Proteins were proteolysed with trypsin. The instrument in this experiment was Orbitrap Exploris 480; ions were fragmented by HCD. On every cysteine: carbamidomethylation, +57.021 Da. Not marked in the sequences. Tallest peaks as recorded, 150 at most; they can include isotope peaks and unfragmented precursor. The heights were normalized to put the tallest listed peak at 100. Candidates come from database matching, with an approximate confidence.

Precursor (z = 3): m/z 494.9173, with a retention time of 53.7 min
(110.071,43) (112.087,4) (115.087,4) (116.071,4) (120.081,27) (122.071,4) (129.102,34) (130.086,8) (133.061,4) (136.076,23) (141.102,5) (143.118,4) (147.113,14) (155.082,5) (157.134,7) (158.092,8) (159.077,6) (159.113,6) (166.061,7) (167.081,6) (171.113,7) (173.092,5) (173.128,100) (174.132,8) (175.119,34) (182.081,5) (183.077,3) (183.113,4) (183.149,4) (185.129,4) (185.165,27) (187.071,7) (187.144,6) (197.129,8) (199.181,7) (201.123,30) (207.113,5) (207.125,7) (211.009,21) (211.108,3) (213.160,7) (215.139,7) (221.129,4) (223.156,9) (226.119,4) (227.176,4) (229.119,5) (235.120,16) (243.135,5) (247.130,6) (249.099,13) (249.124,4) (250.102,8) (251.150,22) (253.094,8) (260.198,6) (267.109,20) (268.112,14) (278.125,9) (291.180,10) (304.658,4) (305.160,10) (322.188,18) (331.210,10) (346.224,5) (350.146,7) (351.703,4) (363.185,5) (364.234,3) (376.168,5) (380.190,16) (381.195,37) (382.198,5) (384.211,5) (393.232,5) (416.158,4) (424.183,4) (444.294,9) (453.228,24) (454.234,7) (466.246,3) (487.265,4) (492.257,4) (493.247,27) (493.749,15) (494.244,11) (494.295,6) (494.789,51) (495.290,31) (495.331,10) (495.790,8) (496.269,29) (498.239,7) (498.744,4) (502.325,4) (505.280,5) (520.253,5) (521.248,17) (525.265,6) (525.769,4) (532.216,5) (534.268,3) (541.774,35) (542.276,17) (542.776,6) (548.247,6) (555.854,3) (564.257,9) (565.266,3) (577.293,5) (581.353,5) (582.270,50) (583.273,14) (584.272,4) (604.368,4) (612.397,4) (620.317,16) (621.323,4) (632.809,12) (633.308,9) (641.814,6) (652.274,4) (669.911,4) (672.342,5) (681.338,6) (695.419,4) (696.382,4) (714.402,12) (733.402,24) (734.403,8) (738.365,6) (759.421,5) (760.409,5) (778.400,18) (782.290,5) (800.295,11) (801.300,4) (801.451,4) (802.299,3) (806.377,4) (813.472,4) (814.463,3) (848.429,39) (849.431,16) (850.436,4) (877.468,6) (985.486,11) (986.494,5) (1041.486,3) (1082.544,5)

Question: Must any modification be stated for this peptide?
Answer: Nope.

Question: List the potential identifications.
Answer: SLEAPHDLVSQMR [secure, 99%]

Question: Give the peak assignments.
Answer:
  110.071 immonium H
  112.087 immonium R-NH3
  158.092 y1-NH3
  173.128 a2
  174.132 a2+i
  175.119 y1
  183.113 b2-H2O
  201.123 b2
  350.146 internal PHD
  493.247 y8^2
  493.749 y8^2+i
  521.248 y4
  525.265 b10^2
  525.769 b10^2+i
  541.774 y9^2
  542.276 y9^2+i
  542.776 y9^2+2i
  577.293 y10^2
  620.317 y5
  621.323 y5+i
  632.809 y11-H2O^2
  633.308 y11-H2O^2+i
  641.814 y11^2
  733.402 y6
  734.403 y6+i
  848.429 y7
  849.431 y7+i
  850.436 y7+2i
  985.486 y8
  986.494 y8+i
  1082.544 y9

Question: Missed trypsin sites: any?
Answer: Missed sites: 0.

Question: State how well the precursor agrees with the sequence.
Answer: That is an error of +0.3 ppm, since the calculated m/z is 494.9172.

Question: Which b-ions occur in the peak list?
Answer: b2 and b10.